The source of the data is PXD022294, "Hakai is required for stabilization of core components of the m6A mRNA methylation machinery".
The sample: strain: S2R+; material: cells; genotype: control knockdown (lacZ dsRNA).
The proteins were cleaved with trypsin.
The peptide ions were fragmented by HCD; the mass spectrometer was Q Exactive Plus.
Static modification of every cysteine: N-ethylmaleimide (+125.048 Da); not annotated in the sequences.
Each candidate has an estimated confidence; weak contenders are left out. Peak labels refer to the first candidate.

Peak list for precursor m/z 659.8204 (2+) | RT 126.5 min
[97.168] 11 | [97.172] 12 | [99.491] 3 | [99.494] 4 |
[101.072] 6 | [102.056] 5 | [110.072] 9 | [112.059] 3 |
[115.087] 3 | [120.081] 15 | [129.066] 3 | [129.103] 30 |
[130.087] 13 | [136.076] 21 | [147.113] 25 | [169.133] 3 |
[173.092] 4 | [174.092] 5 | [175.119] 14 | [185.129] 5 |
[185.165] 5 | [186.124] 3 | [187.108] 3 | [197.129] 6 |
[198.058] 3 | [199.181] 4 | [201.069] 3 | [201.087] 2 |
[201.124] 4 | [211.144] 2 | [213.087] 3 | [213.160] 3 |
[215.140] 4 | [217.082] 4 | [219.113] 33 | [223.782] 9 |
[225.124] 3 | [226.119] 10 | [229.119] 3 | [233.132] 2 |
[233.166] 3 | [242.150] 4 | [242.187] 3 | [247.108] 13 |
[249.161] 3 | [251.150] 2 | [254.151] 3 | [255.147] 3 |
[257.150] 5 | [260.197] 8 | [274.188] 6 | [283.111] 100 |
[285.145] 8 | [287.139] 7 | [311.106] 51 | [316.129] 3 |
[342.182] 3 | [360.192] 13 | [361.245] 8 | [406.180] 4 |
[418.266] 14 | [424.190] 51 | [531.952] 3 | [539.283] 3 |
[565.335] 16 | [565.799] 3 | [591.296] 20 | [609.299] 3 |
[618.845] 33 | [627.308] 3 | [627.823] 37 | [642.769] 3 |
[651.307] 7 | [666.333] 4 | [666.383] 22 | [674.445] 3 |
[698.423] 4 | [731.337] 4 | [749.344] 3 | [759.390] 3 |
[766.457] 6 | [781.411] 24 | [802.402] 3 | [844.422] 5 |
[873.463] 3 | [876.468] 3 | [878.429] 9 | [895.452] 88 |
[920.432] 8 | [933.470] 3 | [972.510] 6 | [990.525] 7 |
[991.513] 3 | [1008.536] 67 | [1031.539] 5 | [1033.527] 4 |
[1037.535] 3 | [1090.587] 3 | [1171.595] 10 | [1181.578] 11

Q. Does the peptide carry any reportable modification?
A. Yes, list oxidation on M1.

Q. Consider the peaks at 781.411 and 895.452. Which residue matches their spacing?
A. It works out to 114.041, which fits asparagine (N) (residue mass 114.043).

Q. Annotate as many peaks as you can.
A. 120.08 (imm. F), 129.10 (y1-H2O), 130.09 (y1-NH3), 136.08 (imm. Y), 147.11 (y1), 197.13 (internal TL-H2O), 215.14 (internal TL), 217.08 (internal DT), 242.19 (y2-H2O), 247.11 (b2-CH4SO), 260.20 (y2), 283.11 (a2), 311.11 (b2), 360.19 (b3-CH4SO), 361.25 (y3), 406.18 (b3-H2O), 418.27 (y4), 424.19 (b3), 565.34 (y5), 627.82 (parent-CH4SO++), 651.31 (parent-NH3++), 666.38 (y6), 781.41 (y7), 878.43 (y8-NH3), 895.45 (y8), 990.53 (y9-H2O), 991.51 (y9-NH3), 1008.54 (y9), 1171.60 (y10)

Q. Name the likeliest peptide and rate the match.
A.
1) M(+15.99)YLNDTFGTLK 0.99

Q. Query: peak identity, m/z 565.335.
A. m/z 565.335 is y5: the last 5 residues (FGTLK), charge 1+.

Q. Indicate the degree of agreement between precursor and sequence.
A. With a calculated m/z of 659.8210, the error comes to -0.9 ppm.